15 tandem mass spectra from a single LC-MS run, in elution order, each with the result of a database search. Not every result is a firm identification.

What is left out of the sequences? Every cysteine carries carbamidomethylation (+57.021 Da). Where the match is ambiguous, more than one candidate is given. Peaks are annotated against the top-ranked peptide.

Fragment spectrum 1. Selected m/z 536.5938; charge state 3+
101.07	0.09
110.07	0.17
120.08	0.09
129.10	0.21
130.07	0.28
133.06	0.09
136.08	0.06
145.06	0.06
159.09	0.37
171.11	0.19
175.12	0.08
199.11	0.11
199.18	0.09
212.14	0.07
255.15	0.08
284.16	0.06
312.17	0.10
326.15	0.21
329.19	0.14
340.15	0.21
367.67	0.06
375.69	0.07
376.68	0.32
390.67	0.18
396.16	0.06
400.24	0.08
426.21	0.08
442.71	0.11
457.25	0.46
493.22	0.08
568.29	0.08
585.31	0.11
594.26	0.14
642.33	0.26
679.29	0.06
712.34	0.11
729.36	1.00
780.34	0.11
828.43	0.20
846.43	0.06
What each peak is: 175.12 y1, 329.19 y3, 457.25 y5, 585.31 y6, 642.33 y7, 729.36 y8, 828.43 y9, 199.11 b2, 594.26 b6, 780.34 b7, 390.67 b7^2+, 255.15 y2-NH3, 312.17 y3-NH3, 568.29 y6-NH3, 712.34 y8-NH3, 171.11 a2, 145.06 SG internal, 493.22 PSGHN internal, 679.29 PSGHNW internal, 101.07 imm(Q), 110.07 imm(H), 159.09 imm(W)
Best match: TPSGHNWVSGQGAGPR (0.99)
Mass error: -0.3 ppm
Matched intensity: 65%
Neutral mass: 1606.760 Da

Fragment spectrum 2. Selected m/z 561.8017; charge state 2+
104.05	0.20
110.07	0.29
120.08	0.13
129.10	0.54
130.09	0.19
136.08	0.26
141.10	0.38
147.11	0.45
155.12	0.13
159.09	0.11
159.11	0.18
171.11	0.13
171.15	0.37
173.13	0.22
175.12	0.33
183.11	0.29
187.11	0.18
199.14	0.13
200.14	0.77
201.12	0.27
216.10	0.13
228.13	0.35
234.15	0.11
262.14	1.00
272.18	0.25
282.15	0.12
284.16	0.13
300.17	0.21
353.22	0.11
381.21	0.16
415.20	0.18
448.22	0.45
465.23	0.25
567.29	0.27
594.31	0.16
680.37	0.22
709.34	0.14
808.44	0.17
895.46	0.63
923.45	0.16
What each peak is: 175.12 y1, 567.29 y4, 680.37 y5, 808.44 y6, 895.46 y7, 228.13 b2, 200.14 a2, 136.08 imm(Y)
Best match: NLSQIYTQR (0.90)
Mass error: +5.3 ppm
Matched intensity: 28%
Neutral mass: 1121.589 Da

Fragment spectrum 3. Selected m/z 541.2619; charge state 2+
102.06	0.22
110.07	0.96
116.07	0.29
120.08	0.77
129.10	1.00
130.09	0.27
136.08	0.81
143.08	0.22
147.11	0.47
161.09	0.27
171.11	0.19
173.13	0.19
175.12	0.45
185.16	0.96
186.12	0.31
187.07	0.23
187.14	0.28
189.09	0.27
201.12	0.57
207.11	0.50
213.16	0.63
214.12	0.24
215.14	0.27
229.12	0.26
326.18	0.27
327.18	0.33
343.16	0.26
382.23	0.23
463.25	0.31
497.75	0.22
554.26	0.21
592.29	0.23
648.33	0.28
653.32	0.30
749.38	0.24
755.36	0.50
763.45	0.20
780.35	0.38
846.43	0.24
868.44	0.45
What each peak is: 147.11 y1, 780.35 y7, 497.75 y9^2+, 189.09 b2, 129.10 y1-H2O, 130.09 y1-NH3, 161.09 a2, 120.08 imm(F)
Best match: STIDANFADK (0.75)
Neutral mass: 1080.509 Da

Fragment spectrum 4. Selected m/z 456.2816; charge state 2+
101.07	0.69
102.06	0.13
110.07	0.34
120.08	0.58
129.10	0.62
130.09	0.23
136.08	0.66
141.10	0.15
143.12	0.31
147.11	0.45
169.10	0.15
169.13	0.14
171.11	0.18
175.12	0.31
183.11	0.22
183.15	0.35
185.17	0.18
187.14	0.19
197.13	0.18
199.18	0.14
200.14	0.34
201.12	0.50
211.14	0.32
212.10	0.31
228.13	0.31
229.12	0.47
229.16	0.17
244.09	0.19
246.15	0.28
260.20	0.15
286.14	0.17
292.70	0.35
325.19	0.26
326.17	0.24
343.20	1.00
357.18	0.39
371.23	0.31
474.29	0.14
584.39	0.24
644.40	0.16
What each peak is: 147.11 y1, 260.20 y2, 474.29 y4, 644.40 y6, 371.23 y7^2+, 171.11 b2, 129.10 y1-H2O, 130.09 y1-NH3, 143.12 a2
Best match: LGPAVDVLK (0.99)
Mass error: -0.1 ppm
Matched intensity: 20%
Neutral mass: 910.549 Da

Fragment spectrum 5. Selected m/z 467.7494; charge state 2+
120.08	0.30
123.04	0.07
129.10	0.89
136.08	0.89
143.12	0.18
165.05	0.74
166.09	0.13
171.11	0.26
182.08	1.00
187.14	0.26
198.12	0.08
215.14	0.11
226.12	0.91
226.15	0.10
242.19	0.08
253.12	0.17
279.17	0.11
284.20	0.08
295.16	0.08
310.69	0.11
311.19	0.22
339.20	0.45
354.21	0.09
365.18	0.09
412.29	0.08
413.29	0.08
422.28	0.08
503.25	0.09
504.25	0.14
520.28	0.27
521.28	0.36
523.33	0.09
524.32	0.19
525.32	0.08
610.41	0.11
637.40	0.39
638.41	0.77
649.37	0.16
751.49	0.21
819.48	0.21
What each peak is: -
Best match: unidentified
Neutral mass: 933.484 Da

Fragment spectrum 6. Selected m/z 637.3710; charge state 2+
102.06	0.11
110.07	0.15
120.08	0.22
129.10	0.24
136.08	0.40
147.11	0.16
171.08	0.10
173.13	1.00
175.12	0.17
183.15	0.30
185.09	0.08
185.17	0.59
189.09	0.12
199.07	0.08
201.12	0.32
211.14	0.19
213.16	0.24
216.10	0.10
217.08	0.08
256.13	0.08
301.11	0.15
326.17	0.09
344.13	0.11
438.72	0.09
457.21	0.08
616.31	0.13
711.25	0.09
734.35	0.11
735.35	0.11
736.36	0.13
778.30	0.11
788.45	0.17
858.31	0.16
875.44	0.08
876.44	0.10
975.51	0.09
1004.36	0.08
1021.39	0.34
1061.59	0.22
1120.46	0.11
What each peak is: 147.11 y1, 788.45 y7, 1061.59 y10, 213.16 b2, 129.10 y1-H2O, 185.17 a2, 102.06 imm(E)
Best match: LVSSVTEANIIK (0.65)
Neutral mass: 1272.727 Da

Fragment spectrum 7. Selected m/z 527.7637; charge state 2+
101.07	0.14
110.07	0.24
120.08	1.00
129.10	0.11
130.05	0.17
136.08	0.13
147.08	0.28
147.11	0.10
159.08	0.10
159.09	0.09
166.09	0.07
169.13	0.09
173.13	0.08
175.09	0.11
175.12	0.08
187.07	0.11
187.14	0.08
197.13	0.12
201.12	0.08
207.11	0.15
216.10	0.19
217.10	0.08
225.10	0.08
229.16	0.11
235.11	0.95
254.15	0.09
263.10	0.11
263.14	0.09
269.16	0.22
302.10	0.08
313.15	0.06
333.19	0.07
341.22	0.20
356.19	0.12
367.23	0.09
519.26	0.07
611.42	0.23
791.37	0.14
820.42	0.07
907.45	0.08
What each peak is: 147.11 y1, 333.19 y2, 820.42 y7, 907.45 y8, 235.11 b2, 129.10 y1-H2O, 217.10 b2-H2O, 207.11 a2, 519.26 parent-NH3^2+, 120.08 imm(F), 159.09 imm(W)
Best match: FSSDLATWK (0.98)
Mass error: -0.2 ppm
Matched intensity: 43%
Neutral mass: 1053.513 Da

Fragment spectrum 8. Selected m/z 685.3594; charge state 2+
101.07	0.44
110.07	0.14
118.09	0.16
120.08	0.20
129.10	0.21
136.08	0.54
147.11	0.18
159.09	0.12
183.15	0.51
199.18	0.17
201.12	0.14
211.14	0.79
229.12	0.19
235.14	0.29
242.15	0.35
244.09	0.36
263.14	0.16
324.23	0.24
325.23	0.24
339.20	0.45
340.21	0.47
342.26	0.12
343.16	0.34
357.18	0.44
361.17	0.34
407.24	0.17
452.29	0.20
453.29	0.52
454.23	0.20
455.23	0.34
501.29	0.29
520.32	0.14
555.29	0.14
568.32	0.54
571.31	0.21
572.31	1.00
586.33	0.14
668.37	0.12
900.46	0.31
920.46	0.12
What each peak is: 147.11 y1, 501.29 y4, 900.46 y8, 571.31 y10^2+, 229.12 b2, 357.18 b3, 129.10 y1-H2O, 201.12 a2, 101.07 imm(Q), 159.09 imm(W)
Best match: LDQIGVDQPAWK (0.70)
Neutral mass: 1368.704 Da

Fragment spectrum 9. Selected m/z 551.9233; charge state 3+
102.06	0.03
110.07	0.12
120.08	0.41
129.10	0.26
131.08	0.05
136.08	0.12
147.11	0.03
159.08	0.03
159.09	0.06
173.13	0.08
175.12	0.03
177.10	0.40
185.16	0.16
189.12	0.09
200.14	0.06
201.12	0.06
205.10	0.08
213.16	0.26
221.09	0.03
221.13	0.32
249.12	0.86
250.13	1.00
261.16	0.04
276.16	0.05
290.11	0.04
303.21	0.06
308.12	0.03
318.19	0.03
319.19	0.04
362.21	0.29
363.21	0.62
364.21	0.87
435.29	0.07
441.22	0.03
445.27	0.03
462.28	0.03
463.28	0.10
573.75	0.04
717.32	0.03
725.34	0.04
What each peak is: 276.16 y2, 573.75 y10^2+, 725.34 y13^2+, 205.10 b2, 177.10 a2, 102.06 imm(E), 110.07 imm(H), 120.08 imm(F)
Best match: GFGFVHFEEEGAAKE (0.30)
Neutral mass: 1652.748 Da

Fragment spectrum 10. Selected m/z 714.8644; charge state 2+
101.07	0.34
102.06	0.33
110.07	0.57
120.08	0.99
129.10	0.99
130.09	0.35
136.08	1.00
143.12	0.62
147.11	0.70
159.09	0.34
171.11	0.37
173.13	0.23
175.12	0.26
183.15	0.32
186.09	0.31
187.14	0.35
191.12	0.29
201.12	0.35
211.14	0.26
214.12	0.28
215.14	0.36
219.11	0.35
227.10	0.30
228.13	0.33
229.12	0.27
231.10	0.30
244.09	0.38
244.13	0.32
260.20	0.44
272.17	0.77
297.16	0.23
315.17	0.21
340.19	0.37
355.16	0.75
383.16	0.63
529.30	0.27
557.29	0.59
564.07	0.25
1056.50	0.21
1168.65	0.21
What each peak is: 244.13 b2, 557.29 b5, 102.06 y1-H2O, 231.10 y2-NH3, 227.10 b2-NH3, 355.16 b3-H2O, 529.30 a5, 101.07 imm(Q)
Best match: KDEAIPELVEGQT (0.35)
Neutral mass: 1427.714 Da

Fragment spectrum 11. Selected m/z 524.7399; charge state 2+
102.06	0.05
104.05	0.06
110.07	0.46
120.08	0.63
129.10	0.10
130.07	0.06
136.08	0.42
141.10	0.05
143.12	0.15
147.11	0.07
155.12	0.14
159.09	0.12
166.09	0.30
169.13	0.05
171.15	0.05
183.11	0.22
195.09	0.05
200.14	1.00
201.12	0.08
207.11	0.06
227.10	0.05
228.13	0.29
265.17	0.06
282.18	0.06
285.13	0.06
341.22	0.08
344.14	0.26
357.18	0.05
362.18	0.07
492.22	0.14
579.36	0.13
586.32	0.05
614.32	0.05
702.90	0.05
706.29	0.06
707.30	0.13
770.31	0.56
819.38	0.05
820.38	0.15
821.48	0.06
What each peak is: 166.09 y1, 492.22 b4, 770.31 b6, 120.08 imm(F), 136.08 imm(Y)
Best match: GRYDYDLF (0.55)
Neutral mass: 1047.465 Da

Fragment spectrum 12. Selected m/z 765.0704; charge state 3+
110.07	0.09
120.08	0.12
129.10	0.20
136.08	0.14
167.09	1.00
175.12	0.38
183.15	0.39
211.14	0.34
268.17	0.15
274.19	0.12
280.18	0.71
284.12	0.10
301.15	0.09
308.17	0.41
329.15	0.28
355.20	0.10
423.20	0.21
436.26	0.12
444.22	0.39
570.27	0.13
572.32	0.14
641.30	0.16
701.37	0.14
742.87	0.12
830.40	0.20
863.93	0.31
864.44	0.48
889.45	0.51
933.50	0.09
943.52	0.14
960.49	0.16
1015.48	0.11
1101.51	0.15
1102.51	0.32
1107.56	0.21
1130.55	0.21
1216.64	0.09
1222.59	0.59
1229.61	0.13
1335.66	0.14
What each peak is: 175.12 y1, 444.22 y4, 572.32 y5, 830.40 y7, 1130.55 y10, 1229.61 y11, 863.93 y16^2+, 211.14 b2, 933.50 b10-H2O, 183.15 a2, 268.17 PLG internal, 284.12 PEG internal, 301.15 VSN internal, 355.20 EKP internal, 864.44 y16^2+ 13C
Best match: LPLGSVPEGTIVSNVEEKPGDR (0.90)
Mass error: -2.9 ppm
Matched intensity: 35%
Neutral mass: 2292.189 Da

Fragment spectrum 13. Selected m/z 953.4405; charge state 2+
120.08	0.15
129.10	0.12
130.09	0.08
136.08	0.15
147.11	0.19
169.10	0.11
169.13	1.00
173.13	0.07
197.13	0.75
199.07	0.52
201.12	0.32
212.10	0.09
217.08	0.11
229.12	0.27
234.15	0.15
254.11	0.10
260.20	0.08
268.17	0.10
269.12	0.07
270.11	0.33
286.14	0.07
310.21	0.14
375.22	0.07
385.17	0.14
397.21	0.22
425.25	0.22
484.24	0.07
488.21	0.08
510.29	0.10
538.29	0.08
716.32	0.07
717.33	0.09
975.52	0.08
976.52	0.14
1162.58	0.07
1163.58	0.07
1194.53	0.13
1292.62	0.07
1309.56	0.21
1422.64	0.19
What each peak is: 147.11 y1, 234.15 y2, 397.21 y3, 510.29 y4, 1194.53 y10, 1309.56 y11, 1422.64 y12, 217.08 b2, 385.17 b4, 484.24 b5, 129.10 y1-H2O, 130.09 y1-NH3, 199.07 b2-H2O, 270.11 b3-H2O, 268.17 APV internal, 310.21 PVL internal, 120.08 imm(F), 136.08 imm(Y)
Best match: DTAPVLDSDGS[+27.9949]YFIYSK (0.45); alternatively DTAPVLDS[+27.9949]DGSYFIYSK (0.40)
Neutral mass: 1904.866 Da

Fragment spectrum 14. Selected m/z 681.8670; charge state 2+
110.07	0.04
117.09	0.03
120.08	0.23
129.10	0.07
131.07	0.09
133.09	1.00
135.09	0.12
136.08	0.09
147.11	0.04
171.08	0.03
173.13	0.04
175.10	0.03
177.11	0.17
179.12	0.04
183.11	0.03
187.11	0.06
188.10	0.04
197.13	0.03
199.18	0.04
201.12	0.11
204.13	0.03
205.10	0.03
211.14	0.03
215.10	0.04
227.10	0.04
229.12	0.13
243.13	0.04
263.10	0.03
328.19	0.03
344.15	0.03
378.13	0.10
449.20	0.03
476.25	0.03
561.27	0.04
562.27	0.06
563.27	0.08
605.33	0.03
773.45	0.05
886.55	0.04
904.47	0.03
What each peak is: 147.11 y1, 204.13 y2, 476.25 y5, 773.45 y8, 263.10 b2, 378.13 b3, 129.10 y1-H2O, 187.11 y2-NH3, 120.08 imm(F)
Best match: FDDVIALINSAGK (0.95)
Mass error: +0.3 ppm
Matched intensity: 20%
Neutral mass: 1361.719 Da

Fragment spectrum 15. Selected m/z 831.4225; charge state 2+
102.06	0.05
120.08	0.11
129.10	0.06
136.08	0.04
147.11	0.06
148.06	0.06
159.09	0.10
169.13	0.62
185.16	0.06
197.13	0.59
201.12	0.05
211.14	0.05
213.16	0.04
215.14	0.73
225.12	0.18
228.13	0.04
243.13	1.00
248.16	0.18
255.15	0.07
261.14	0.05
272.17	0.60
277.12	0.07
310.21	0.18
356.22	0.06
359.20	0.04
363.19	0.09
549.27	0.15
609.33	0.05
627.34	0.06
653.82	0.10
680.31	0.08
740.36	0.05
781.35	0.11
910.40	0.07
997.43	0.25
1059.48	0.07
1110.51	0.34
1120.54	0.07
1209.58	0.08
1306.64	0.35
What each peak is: 147.11 y1, 248.16 y2, 363.19 y3, 549.27 y4, 680.31 y5, 781.35 y6, 910.40 y7, 997.43 y8, 1110.51 y9, 1209.58 y10, 1306.64 y11, 653.82 y11^2+, 243.13 b2, 356.22 b3, 129.10 y1-H2O, 225.12 b2-H2O, 102.06 a1, 215.14 a2, 169.13 PV-CO internal, 185.16 VL-CO internal, 197.13 PV internal, 201.12 LS internal, 211.14 IP internal, 213.16 VL internal, 310.21 IPV internal, 627.34 PVLSET internal, 159.09 imm(W)
Best match: ELIPVLSETMWDTK (0.99)
Mass error: -4.7 ppm
Matched intensity: 81%
Neutral mass: 1660.830 Da

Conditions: Biological source: Saccharomyces cerevisiae. The study asks how glucose availability, via the Ras-cAMP-PKA pathway, regulates histone H3K4 trimethylation through phosphorylation of the demethylase Jhd2 by the PKA subunit Tpk2. Affinity purification-mass spectrometry of tagged Jhd2 and Tpk2 from yeast was used to find interacting proteins and to map Jhd2 phosphorylation sites (S321, S340). Conditions of this sample: material: affinity-purified protein complexes from cell lysate; medium: YPD rich medium; time: grown to OD600 1.0; extract: anti-FLAG or IgG bead affinity purification, on-bead trypsin digest. Peptides were generated by digestion with trypsin. Instrument and fragmentation method: Q Exactive HF, HCD.